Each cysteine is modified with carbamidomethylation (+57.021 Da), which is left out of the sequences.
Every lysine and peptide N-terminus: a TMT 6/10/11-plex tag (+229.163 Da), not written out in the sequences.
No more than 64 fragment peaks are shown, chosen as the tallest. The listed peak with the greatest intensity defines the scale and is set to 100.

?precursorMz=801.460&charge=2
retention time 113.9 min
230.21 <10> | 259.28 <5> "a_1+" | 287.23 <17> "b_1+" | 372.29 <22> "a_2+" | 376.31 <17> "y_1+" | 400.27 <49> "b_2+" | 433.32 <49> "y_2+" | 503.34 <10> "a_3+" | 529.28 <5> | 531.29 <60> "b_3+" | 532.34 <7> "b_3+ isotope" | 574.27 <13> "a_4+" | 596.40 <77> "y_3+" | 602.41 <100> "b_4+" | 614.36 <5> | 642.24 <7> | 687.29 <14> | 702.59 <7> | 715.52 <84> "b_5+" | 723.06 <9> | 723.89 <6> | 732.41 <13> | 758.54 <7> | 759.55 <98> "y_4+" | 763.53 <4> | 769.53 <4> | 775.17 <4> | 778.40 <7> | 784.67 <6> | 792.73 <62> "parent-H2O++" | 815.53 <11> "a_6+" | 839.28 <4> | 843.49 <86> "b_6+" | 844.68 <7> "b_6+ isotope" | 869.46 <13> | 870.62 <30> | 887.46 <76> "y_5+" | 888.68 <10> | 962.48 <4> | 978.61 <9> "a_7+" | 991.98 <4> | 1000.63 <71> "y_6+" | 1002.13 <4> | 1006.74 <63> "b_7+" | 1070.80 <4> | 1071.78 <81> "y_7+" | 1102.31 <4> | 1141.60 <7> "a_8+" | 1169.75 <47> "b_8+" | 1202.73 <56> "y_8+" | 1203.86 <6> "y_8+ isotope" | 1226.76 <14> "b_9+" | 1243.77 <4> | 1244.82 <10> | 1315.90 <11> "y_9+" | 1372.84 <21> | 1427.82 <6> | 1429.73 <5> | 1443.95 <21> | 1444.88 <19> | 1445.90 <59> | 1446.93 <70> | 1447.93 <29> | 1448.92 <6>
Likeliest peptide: GLMALQYYGK (almost certain)
PTMs: only the fixed ones; Monoisotopic mass: 1600.9053 Da; Cleavages seen: 9 of 9; From protein: Uncharacterized protein (PAPYR_9879, A0ABQ8UB17); Residues: 752-761; Species: Paratrimastix pyriformis; Precursor neutral mass: 1600.905 Da

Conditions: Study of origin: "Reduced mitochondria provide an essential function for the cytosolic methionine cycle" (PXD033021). Sample species: Paratrimastix pyriformis. Recorded for this sample: material: cells; tmt channels: differential centrifugation subcellular fractions (LOPIT). Protein cleavage by trypsin. Peptides were fragmented with CID and the spectra were recorded on Orbitrap Fusion. The fragment scans are low resolution (about ±0.5 m/z).